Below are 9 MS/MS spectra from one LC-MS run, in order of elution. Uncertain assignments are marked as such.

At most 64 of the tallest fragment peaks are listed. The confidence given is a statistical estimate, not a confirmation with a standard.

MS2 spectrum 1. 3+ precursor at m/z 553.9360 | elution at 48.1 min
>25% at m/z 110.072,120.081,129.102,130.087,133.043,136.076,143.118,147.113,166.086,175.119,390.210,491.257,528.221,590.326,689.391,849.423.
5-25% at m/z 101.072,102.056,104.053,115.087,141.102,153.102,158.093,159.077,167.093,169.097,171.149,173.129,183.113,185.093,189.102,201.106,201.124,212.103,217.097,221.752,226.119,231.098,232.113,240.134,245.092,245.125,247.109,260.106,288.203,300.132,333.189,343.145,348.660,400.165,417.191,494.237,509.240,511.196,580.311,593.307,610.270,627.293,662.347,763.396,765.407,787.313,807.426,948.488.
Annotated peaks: 175.119 y1; 333.189 y3; 390.210 y4; 491.257 y5; 590.326 y6; 689.391 y7; 849.423 y8; 948.488 y9; 185.093 b2; 158.093 y1-NH3; 245.125 y2-NH3; 300.132 int(NGQ); 343.145 int(PMN); 400.165 int(PMNG); 528.221 int(PMNGQ); 627.293 int(PMNGQV); 101.072 Q immonium; 104.053 M immonium; 133.043 C(cam) immonium
Putative peptide: [Acetyl]-AAPMNGQVC[Carbamidomethyl]VVTGASR
ID confidence: 99%
Chemical formula: C67H114N22O23S2
Explained intensity: 40%

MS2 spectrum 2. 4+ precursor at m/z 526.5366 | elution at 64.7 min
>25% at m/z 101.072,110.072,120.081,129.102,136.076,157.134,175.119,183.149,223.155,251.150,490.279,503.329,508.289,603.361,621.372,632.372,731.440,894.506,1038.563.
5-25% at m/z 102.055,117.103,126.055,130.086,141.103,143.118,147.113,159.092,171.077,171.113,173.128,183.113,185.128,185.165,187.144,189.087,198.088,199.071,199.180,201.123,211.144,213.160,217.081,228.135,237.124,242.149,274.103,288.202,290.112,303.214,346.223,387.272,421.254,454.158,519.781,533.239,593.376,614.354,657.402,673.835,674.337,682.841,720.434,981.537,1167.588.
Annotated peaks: 175.119 y1; 303.214 y2; 503.329 y4; 632.372 y5; 731.440 y6; 894.506 y7; 981.537 y8; 1038.563 y9; 519.781 y9²⁺; 1167.588 y10; 251.150 b2; 421.254 b4; 508.289 b5; 621.372 b6; 720.434 b7; 614.354 y5-H2O; 682.841 y12-H2O²⁺; 346.223 b3-H2O; 490.279 b5-H2O; 603.361 b6-H2O; 223.155 a2; 593.376 a6; 143.118 int(LG-CO); 171.113 int(LG); 173.128 int(SI-CO); 183.113 int(SI-H2O); 185.165 int(IV-CO); 189.087 int(SE-CO); 199.071 int(SE-H2O); 201.123 int(SI); 213.160 int(IV); 217.081 int(SE); 228.135 int(VQ); 274.103 int(SEG); 101.072 Q immonium; 102.055 E immonium; 110.072 H immonium; 136.076 Y immonium
Putative peptide: HILGSIVQSEGSYVESLKR isolated at M+1
ID confidence: 90%
Chemical formula: C92H152N26O30
Explained intensity: 65%

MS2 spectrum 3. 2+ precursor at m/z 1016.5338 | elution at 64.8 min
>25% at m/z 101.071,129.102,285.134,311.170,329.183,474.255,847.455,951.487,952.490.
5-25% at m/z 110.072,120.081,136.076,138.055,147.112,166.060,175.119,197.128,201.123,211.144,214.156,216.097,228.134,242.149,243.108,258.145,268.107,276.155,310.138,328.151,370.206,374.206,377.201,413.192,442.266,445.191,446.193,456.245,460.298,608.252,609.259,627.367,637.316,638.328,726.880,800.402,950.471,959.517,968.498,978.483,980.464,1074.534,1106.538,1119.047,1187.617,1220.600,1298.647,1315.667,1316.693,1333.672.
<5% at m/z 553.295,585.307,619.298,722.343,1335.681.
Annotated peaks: 147.112 y1; 276.155 y2; 377.201 y3; 474.255 y4; 637.316 y5; 847.455 y7; 978.483 y8; 1106.538 y9; 1220.600 y10; 1333.672 y11; 201.123 b2; 329.183 b3; 442.266 b4; 129.102 y1-H2O; 258.145 y2-H2O; 456.245 y4-H2O; 619.298 y5-H2O; 1315.667 y11-H2O; 950.471 y16-H2O²⁺; 311.170 b3-H2O; 553.295 b5-NH3; 211.144 int(PL); 214.156 int(QI-CO); 216.097 int(SQ); 228.134 int(LN); 242.149 int(QI); 243.108 int(NQ); 310.138 int(PTE-H2O); 328.151 int(PTE); 370.206 int(QIQ); 374.206 int(PLY); 101.071 Q immonium; 136.076 Y immonium
Putative peptide: ISQIQQLNQMPLYPTEK isolated at M+1
ID confidence: 90%
Chemical formula: C90H147N23O28S
Explained intensity: 63%

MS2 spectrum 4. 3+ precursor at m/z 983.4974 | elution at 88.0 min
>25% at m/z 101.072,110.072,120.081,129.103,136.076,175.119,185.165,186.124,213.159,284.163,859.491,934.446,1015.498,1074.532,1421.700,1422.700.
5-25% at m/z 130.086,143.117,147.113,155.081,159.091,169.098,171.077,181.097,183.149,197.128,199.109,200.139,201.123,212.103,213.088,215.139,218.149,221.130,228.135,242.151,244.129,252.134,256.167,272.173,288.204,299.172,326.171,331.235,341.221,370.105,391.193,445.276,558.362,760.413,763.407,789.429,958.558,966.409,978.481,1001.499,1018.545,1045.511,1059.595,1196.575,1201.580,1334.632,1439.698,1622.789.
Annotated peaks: 147.113 y1; 218.149 y2; 331.235 y3; 445.276 y4; 558.362 y5; 760.413 y7; 859.491 y8; 958.558 y9; 1059.595 y10; 228.135 b2; 1045.511 b18²⁺; 129.103 y1-H2O; 130.086 y1-NH3; 201.123 y2-NH3; 1001.499 b8-NH3; 200.139 a2; 299.172 int(NLA); 341.221 int(INL); 101.072 Q immonium; 110.072 H immonium; 120.081 F immonium; 136.076 Y immonium
Putative peptide: [Acetyl]-GKPVYHFFGTSTFSQYTVVSDINLAK
ID confidence: 90%
Chemical formula: C138H202N32O40
Explained intensity: 46%

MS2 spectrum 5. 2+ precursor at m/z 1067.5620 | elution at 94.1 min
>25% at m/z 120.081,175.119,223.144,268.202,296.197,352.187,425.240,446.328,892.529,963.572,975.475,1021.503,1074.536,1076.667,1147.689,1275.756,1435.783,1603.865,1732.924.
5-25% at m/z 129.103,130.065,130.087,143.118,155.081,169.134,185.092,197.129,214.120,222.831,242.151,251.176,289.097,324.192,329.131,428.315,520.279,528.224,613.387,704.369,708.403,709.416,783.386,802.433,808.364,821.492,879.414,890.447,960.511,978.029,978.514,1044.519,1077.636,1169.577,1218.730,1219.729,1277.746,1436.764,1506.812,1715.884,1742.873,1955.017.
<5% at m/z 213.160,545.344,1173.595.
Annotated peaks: 175.119 y1; 545.344 y5; 708.403 y6; 821.492 y7; 892.529 y8; 963.572 y9; 1076.667 y10; 1147.689 y11; 1218.730 y12; 1275.756 y13; 1435.783 y14; 1506.812 y15; 1603.865 y16; 802.433 y16²⁺; 1732.924 y17; 1715.884 y17-NH3; 213.160 int(LV); 289.097 int(AC[Carbamidomethyl]G); 329.131 int(PAC[Carbamidomethyl]); 528.224 int(PAC[Carbamidomethyl]GAA); 1219.729 y12 isotope
Putative peptide: [Acetyl]-M[Oxidation]LVEPAC[Carbamidomethyl]GAALAAIYSGLLR
ID confidence: 90%
Chemical formula: C94H156N24O28S2
Explained intensity: 44%

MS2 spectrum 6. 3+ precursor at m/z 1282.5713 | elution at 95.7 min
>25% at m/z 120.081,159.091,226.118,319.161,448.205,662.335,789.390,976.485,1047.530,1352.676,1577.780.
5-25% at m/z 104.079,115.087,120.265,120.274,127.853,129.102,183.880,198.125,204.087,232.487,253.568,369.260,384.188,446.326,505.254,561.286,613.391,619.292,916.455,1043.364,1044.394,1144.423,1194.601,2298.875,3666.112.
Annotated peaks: 319.161 y3; 448.205 y4; 561.286 y5; 662.335 y6; 976.485 y9; 1047.530 y10; 1194.601 y11; 1352.676 y13; 1577.780 y15; 789.390 y15²⁺; 129.102 y1-H2O; 1043.364 b9-NH3; 1144.423 b10-NH3; 198.125 int(PQ-CO); 226.118 int(PQ); 384.188 int(PQGT); 120.081 F immonium; 159.091 W immonium
Putative peptide: QAIDDDC[Carbamidomethyl]NQTGQMTAGFLDWPQGTFASQVTLEGDK isolated at M+1
ID confidence: 25%
Other contenders: QAIDDDC[Carbamidomethyl]N[Deamidated]QTGQMTAGFLDWPQGTFASQVTLEGDK (confidence 25%); QAIDDDC[Carbamidomethyl]NQTGQ[Deamidated]MTAGFLDWPQGTFASQVTLEGDK (confidence 20%); QAIDDDC[Carbamidomethyl]NQ[Deamidated]TGQMTAGFLDWPQGTFASQVTLEGDK (confidence 10%)

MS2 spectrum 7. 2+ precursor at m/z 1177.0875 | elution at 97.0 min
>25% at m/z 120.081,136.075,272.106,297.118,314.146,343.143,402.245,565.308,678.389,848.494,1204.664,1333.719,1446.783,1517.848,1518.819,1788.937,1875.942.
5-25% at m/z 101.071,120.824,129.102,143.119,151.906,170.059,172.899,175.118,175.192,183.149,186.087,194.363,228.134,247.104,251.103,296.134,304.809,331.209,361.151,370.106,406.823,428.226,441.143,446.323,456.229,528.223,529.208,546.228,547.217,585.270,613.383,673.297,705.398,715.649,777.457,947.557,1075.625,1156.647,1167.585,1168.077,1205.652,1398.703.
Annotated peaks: 175.118 y1; 331.209 y3; 402.245 y4; 565.308 y5; 678.389 y6; 777.457 y7; 848.494 y8; 947.557 y9; 1075.625 y10; 1204.664 y11; 1333.719 y12; 1446.783 y13; 1517.848 y14; 1167.585 p-H2O²⁺; 1168.077 p-NH3²⁺; 228.134 int(AGV); 101.071 Q immonium; 136.075 Y immonium
Putative peptide: [Carbamyl]-QGQYSPMAIEEQVAVIYAGVR isolated at M+1
ID confidence: 90%
Chemical formula: C103H162N28O33S
Explained intensity: 41%

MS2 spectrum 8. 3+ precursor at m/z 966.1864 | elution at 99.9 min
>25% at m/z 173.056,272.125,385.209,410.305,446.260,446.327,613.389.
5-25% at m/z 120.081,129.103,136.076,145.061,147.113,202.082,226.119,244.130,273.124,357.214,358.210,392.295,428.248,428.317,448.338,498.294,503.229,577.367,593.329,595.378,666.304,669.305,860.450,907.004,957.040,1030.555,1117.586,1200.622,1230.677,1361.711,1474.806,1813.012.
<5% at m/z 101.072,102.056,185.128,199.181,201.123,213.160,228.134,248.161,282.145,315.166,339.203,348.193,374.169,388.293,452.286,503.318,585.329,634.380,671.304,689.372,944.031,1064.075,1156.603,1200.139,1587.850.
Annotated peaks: 147.113 y1; 388.293 y3; 503.318 y4; 689.372 y6; 860.450 y8; 1030.555 y10; 1117.586 y11; 1230.677 y12; 1361.711 y13; 1474.806 y14; 1813.012 y17; 907.004 y17²⁺; 1064.075 y20²⁺; 1156.603 y23²⁺; 1200.139 y24²⁺; 173.056 b1; 272.125 b2; 385.209 b3; 498.294 b4; 585.329 b5; 129.103 y1-H2O; 145.061 a1; 244.130 a2; 357.214 a3; 185.128 int(AI); 201.123 int(LS); 202.082 int(NS); 213.160 int(VI); 226.119 int(PQ); 228.134 int(IN); 315.166 int(INS); 339.203 int(PQL); 452.286 int(PQLL); 101.072 Q immonium; 102.056 E immonium
Putative peptide: [Carbamyl]-EVILSGGAINSPQLLMLSGIGNADDLKK
ID confidence: 99%
Chemical formula: C125H214N34O42S
Explained intensity: 58%

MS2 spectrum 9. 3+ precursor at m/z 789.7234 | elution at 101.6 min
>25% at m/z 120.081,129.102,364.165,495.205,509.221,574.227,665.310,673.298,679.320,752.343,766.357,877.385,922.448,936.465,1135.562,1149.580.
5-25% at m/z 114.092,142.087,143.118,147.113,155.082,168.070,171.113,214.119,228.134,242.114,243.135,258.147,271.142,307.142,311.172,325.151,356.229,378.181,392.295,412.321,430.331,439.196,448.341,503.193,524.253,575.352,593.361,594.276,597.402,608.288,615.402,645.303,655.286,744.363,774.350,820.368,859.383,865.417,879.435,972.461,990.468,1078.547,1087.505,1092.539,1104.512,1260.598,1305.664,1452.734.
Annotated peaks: 147.113 y1; 307.142 y2; 364.165 y3; 495.205 y4; 594.276 y5; 665.310 y6; 752.343 y7; 865.417 y8; 922.448 y9; 1078.547 y11; 1135.562 y12; 1305.664 y14; 1452.734 y15; 142.087 b1; 243.135 b2; 129.102 y1-H2O; 114.092 a1; 214.119 int(GGV); 228.134 int(GLG); 242.114 int(PGS); 258.147 int(GLS); 271.142 int(GGVG); 503.193 int(PGSTC[Carbamidomethyl]); 574.227 int(PGSTC[Carbamidomethyl]A); 120.081 F immonium
Putative peptide: [Acetyl]-VTPGSTC[Carbamidomethyl]AVFGLGGVGLSAVMGC[Carbamidomethyl]K
ID confidence: 99%
Chemical formula: C101H167N27O32S3
Explained intensity: 48%

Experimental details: The sample was prepared from Homo sapiens. The study tests whether extracting human tissue proteins with Triton X-100/TBS buffer, enriching low-abundance proteins with ProteoMiner and fractionating peptides helps find 'missing proteins' not yet confirmed by mass spectrometry. Bladder, colon, kidney and liver tissues were each analysed as many peptide fractions. Candidates were then checked by PRM. Conditions of this sample: material: liver tissue; method: LC-MS/MS, Q Exactive HF. The peptides come from proteins digested with trypsin. The data were collected using HCD fragmentation.